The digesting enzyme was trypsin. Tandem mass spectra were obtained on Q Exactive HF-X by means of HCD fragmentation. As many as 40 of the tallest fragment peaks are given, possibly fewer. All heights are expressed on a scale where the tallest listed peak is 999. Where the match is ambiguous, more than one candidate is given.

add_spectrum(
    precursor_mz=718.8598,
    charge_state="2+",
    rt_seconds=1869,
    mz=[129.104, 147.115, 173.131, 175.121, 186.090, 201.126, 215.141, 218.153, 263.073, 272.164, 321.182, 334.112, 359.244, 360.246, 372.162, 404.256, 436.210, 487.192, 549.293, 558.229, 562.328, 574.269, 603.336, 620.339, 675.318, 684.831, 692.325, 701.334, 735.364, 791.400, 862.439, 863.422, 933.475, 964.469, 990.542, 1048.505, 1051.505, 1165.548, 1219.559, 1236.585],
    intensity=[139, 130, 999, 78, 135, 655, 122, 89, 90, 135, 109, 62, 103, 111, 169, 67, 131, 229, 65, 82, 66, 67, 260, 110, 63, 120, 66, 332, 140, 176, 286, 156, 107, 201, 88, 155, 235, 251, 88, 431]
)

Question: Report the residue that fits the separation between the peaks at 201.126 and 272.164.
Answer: The interval measures 71.038 and matches alanine (A), residue mass 71.037.

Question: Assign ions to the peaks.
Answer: y1-H2O 129.10, y1 147.12, a2 173.13, internal AN 186.09, b2 201.13, b3 272.16, y3 321.18, y4 436.21, y5 549.29, y11-H2O 2+ 574.27, y6 620.34, y7 735.36, y8 863.42, y9 964.47, y10 1051.51, y11 1165.55, y12-NH3 1219.56, y12 1236.59

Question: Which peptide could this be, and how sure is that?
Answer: TVANSTQDALDSSK - 99%
Likely co-fragmented peptide: EIM[+15.9949]DAANDTGASVK, 2+, precursor 719.34. Ions: y4 404.26, y6 562.33, y8 791.40, y9 862.44, y10 933.48, y11 1048.51